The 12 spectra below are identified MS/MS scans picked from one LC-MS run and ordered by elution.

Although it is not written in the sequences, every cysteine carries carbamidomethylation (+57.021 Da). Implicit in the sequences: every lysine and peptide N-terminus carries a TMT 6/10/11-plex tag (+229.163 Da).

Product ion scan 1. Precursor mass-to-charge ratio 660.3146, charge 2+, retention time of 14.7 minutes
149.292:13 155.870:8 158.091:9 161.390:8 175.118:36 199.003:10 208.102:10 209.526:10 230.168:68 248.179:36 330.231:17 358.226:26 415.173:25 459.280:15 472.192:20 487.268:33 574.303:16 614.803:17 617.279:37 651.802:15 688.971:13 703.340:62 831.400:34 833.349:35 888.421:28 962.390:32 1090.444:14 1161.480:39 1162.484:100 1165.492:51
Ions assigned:
  158.091 y1-NH3+
  175.118 y1+
  230.168 intact tag
  330.231 a1+
  358.226 b1+
  415.173 y3-NH3+
  472.192 y4-NH3+
  487.268 b2+
  574.303 b3+
  617.279 y5+
  651.802 prec-NH3++
  703.340 b4+
  831.400 b5+
  833.349 y7+
  888.421 b6+
  962.390 y8+
Sequences that fit:
1. QESEQGPCR - firm

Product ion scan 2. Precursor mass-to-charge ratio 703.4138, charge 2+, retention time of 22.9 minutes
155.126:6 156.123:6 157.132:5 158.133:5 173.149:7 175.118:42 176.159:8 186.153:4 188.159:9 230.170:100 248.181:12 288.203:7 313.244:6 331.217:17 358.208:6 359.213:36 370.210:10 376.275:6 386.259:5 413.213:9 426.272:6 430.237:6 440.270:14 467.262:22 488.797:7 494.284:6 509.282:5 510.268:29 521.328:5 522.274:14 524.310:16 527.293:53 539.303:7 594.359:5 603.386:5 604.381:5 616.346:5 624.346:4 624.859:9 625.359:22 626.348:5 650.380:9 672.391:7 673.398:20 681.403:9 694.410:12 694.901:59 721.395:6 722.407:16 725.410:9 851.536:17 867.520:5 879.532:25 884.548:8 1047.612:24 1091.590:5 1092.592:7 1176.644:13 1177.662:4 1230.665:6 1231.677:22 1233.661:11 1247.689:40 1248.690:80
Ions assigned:
  175.118 y1+
  230.170 intact tag
  331.217 a1+
  359.213 b1+
  413.213 y4-NH3+
  430.237 y4+
  488.797 b4++
  494.284 a2+
  509.282 y5-H2O+
  510.268 y5-NH3+
  521.328 int. YK
  522.274 b2+
  524.310 y7++
  527.293 y5+
  694.410 prec-H2O++
  694.901 prec-NH3++
  851.536 a3+
  867.520 y6-NH3+
  879.532 b3+
  884.548 y6+
  1047.612 y7+
Sequences that fit:
1. EYKPPGTR - firm

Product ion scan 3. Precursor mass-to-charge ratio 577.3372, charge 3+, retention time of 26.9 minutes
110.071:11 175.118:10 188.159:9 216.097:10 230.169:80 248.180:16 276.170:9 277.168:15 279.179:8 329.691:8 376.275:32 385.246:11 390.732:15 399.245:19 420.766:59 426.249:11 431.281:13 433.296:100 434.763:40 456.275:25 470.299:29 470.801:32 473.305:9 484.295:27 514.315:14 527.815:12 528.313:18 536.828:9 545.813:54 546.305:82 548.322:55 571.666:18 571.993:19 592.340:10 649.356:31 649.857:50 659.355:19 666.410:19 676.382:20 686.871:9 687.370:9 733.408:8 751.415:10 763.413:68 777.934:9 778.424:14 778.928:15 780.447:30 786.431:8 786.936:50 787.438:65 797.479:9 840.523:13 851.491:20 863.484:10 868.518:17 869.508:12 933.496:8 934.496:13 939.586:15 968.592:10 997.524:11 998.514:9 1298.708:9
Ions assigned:
  216.097 int. SQ
  230.169 intact tag
  277.168 b3-NH3++
  329.691 y4-H2O++
  376.275 y1+
  390.732 b5-NH3++
  399.245 b5++
  426.249 b6-NH3++
  433.296 y2+
  434.763 b6++
  456.275 b2-NH3+
  473.305 b2+
  484.295 b7++
  527.815 b8++
  548.322 y3+
  571.666 prec-NH3+++
  649.356 b10++
  649.857 b10++ isotope
  659.355 y4-NH3+
  666.410 b4-NH3+
  676.382 y4+
  763.413 y5+
  797.479 b5+
  840.523 a6+
  851.491 b6-NH3+
  868.518 b6+
Sequences that fit:
1. SRPLNAVSQDGK - firm

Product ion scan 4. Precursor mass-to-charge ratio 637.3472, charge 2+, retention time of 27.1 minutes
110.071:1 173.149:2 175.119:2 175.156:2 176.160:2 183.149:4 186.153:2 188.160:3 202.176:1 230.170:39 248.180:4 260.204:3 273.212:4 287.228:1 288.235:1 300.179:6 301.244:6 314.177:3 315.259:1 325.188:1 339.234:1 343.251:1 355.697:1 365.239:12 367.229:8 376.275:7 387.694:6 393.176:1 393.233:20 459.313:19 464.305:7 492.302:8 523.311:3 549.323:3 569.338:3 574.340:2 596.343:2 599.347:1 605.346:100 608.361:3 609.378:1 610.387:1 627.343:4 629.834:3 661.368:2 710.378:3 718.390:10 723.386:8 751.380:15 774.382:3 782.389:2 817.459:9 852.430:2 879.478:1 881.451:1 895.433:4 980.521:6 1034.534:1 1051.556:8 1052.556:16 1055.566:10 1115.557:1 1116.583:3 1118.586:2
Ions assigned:
  230.170 intact tag
  365.239 a1+
  376.275 y1+
  393.233 b1+
  459.313 y2-CH4SO+
  464.305 a2+
  492.302 b2+
  523.311 y2+
  549.323 b3+
  574.340 y3-CH4SO+
  605.346 prec-CH4SO++
  661.368 y4-CH4SO+
  718.390 y5-CH4SO+
  723.386 a5+
  751.380 b5+
  782.389 y5+
  817.459 y6-CH4SO+
  881.451 y6+
Sequences that fit:
1. YVGSDM(ox)K - firm

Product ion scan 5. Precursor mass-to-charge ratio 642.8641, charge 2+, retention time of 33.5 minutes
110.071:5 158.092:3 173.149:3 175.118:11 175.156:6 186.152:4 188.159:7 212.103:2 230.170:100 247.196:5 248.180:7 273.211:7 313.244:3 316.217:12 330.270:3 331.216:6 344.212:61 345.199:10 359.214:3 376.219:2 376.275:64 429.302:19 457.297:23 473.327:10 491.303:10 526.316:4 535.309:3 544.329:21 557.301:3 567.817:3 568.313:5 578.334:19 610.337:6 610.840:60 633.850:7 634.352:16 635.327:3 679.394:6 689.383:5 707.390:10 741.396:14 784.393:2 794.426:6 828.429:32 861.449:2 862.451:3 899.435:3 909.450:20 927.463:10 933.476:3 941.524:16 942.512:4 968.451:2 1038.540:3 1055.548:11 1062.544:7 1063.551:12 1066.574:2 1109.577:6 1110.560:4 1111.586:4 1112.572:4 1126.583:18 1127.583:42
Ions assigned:
  230.170 intact tag
  316.217 a1+
  344.212 b1+
  376.275 y1+
  429.302 a2+
  457.297 b2+
  491.303 y2+
  526.316 b3-H2O+
  544.329 b3+
  578.334 y3+
  634.352 prec-NH3++
  679.394 a4+
  689.383 b4-H2O+
  707.390 b4+
  741.396 y4+
  794.426 b5+
  828.429 y5+
  909.450 b6+
Sequences that fit:
1. NISYSDK - firm

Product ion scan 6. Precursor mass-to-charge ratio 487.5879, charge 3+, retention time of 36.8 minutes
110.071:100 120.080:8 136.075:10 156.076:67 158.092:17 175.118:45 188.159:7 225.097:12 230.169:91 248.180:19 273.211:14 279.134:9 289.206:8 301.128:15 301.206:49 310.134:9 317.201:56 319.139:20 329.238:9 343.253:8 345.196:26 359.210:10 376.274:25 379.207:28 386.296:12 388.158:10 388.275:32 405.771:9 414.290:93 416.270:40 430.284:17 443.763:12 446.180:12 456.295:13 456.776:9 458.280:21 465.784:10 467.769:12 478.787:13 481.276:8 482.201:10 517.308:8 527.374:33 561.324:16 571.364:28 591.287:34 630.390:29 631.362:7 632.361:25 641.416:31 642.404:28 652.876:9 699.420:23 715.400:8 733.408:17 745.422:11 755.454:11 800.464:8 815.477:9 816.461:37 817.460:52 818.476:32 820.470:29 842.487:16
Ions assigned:
  110.071 imm. H
  120.080 imm. F
  158.092 y1-NH3+
  175.118 y1+
  230.169 intact tag
  329.238 b1+
  379.207 y3+
  430.284 b2+
  561.324 b3+
  591.287 y5+
  632.361 b4+
  715.400 b5-H2O+
  733.408 b5+
Sequences that fit:
1. VTMATHPDGFR - firm

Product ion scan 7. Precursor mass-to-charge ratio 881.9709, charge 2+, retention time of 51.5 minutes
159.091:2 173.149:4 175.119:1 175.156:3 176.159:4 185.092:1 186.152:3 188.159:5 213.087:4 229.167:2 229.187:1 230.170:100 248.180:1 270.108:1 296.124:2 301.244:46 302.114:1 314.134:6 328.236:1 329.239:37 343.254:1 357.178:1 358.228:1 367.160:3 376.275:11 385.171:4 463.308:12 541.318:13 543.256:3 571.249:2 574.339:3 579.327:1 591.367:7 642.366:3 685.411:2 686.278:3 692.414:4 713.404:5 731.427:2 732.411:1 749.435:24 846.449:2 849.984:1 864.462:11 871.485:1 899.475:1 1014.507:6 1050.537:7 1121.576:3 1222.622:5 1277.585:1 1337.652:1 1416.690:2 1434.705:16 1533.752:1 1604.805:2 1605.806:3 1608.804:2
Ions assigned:
  159.091 imm. W
  185.092 int. PD-CO
  213.087 int. PD
  230.170 intact tag
  296.124 int. PDT-H2O
  301.244 a1+
  302.114 int. WD
  314.134 int. PDT
  329.239 b1+
  376.275 y1+
  385.171 int. PDTA
  463.308 y2+
  541.318 b3+
  571.249 int. PDTAW
  574.339 y3-NH3+
  591.367 y3+
  642.366 b4+
  685.411 a5+
  686.278 int. PDTAWD
  692.414 y4+
  713.404 b5+
  731.427 y5-H2O+
  732.411 y5-NH3+
  749.435 y5+
  846.449 y6-H2O+
  864.462 y6+
  871.485 a6+
  899.475 b6+
  1014.507 b7+
  1050.537 y7+
  1121.576 y8+
  1222.622 y9+
  1337.652 y10+
  1416.690 y11-H2O+
  1434.705 y11+
Sequences that fit:
1. VPDTAWDGTQSK - firm

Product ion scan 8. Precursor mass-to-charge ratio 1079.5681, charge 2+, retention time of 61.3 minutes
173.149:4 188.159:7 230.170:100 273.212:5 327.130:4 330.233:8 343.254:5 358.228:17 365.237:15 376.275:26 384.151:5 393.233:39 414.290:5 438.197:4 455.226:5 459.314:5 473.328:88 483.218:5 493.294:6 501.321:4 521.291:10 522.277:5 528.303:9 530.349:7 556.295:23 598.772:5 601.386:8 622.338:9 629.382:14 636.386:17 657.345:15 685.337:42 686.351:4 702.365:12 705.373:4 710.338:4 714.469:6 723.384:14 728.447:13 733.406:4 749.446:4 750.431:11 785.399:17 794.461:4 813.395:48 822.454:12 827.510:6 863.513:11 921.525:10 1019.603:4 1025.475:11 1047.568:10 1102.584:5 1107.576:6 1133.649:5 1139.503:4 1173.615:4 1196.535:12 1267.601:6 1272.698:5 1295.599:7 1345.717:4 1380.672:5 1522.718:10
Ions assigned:
  230.170 intact tag
  327.130 int. PDN
  365.237 a1+
  376.275 y1+
  384.151 int. PDNG
  393.233 b1+
  473.328 y2+
  483.218 int. PDNGV
  528.303 a2+
  556.295 b2+
  636.386 y3+
  657.345 a3+
  685.337 b3+
  733.406 y4-NH3+
  750.431 y4+
  785.399 a4+
  813.395 b4+
  863.513 y5+
  1019.603 y7+
  1025.475 b6+
  1133.649 y8+
  1139.503 b7+
  1196.535 b8+
  1267.601 a9+
  1295.599 b9+
  1345.717 y10+
  1522.718 b11+
Sequences that fit:
1. YYEQPDNGVLNYPK - firm

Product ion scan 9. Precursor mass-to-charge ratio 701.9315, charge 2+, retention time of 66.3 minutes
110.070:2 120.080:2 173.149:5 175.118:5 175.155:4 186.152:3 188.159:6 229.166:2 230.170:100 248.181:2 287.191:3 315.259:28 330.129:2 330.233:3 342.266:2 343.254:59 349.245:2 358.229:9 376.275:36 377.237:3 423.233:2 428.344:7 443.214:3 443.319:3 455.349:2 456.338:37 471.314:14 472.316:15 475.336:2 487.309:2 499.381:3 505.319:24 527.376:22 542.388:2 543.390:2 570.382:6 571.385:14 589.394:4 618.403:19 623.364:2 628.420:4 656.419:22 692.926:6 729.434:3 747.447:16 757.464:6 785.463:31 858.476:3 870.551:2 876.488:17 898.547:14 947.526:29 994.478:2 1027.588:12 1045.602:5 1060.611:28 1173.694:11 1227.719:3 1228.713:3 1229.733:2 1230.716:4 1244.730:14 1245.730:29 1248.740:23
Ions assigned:
  230.170 intact tag
  315.259 a1+
  330.129 int. AEE
  343.254 b1+
  376.275 y1+
  428.344 a2+
  443.214 int. LAEE
  456.338 b2+
  487.309 y2-H2O+
  499.381 a3+
  505.319 y2+
  527.376 b3+
  618.403 y3+
  628.420 a4+
  656.419 b4+
  692.926 prec-H2O++
  729.434 y4-H2O+
  747.447 y4+
  757.464 a5+
  785.463 b5+
  858.476 y5-H2O+
  870.551 a6+
  876.488 y5+
  898.547 b6+
  947.526 y6+
  1027.588 b7+
  1060.611 y7+
Sequences that fit:
1. LLAEEIEK - firm

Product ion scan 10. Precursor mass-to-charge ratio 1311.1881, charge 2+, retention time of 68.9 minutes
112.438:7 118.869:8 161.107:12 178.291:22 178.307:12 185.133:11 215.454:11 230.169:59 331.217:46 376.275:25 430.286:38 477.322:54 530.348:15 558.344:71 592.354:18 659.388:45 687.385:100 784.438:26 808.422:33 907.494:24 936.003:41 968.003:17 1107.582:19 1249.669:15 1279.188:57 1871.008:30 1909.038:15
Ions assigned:
  230.169 intact tag
  331.217 b1+
  376.275 y1+
  430.286 b2+
  477.322 y2+
  530.348 a3+
  558.344 b3+
  592.354 y3+
  659.388 a4+
  687.385 b4+
  784.438 b5+
  808.422 y5+
  907.494 y6+
  936.003 y17-CH4SO++
  968.003 y17++
  1249.669 y10+
  1279.188 prec-CH4SO++
Sequences that fit:
1. TVQEPPGSM(ox)SIAASLVSEDTK - firm

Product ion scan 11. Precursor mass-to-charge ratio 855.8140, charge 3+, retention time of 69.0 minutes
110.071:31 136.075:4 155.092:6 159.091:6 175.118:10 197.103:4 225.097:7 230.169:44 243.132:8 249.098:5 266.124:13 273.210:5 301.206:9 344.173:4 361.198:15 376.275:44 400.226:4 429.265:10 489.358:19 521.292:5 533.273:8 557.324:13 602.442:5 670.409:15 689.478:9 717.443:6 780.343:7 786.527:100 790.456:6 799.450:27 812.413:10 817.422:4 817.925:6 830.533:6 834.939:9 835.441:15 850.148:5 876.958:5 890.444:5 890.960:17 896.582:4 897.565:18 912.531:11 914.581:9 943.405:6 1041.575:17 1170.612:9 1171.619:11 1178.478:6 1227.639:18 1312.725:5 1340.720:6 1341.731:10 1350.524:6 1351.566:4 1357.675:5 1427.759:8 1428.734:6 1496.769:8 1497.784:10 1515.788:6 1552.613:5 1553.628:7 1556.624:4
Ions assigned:
  110.071 imm. H
  197.103 int. SH-CO
  225.097 int. SH
  230.169 intact tag
  243.132 int. LE
  266.124 int. HQ
  273.210 a1+
  301.206 b1+
  376.275 y1+
  429.265 b2+
  489.358 y2+
  557.324 b3+
  602.442 y3+
  670.409 b4+
  689.478 y4+
  786.527 y5+
  799.450 b5+
  817.422 b13-H2O++
  817.925 b13-H2O++ isotope
  896.582 y6-H2O+
  897.565 y6-NH3+
  912.531 b6+
  914.581 y6+
  1041.575 b7+
  1170.612 b8+
  1171.619 b8+ isotope
  1227.639 b9+
  1312.725 a10+
  1340.720 b10+
  1341.731 b10+ isotope
  1427.759 b11+
  1496.769 b12-H2O+
  1497.784 b12-H2O+ isotope
Sequences that fit:
1. AQQLELEEGLSSHQPSLIK - firm

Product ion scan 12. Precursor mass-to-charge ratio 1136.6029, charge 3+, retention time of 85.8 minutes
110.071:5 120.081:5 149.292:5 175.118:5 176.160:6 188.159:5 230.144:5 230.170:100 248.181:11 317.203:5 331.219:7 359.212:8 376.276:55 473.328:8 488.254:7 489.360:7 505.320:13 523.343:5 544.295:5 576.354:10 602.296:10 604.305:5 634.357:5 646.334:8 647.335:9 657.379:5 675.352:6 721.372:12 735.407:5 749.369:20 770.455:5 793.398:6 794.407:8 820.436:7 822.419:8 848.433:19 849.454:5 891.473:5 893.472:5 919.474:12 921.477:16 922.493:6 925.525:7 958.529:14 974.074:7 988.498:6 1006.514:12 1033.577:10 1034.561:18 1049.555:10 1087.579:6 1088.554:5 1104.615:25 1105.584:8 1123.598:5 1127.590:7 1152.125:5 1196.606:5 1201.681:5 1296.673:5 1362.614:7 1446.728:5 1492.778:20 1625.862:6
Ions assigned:
  120.081 imm. F
  230.170 intact tag
  331.219 a1+
  359.212 b1+
  376.276 y1+
  488.254 b2+
  505.320 y2+
  602.296 b3+
  634.357 y3+
  721.372 a4+
  735.407 y4+
  749.369 b4+
  820.436 a5+
  848.433 b5+
  891.473 a6+
  919.474 b6+
  921.477 y6+
  925.525 y12++
  958.529 b14++
  988.498 b7-H2O+
  1006.514 b7+
  1034.561 y7+
  1087.579 b8-H2O+
  1088.554 b8-NH3+
  1105.584 b8+
  1123.598 y16++
  1152.125 y17++
  1201.681 y18++
  1296.673 y9+
  1492.778 y11+
Sequences that fit:
1. EENFVASVGPEGIKPVFDLGETEEK - good

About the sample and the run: The study's record names Homo sapiens and Mus musculus. Recorded for this sample: method: TMT isobaric labelling, high pH reversed-phase fractionation, nanoLC-MS/MS DDA; fraction: fraction 11. Digest: trypsin. Fragmentation was done with HCD.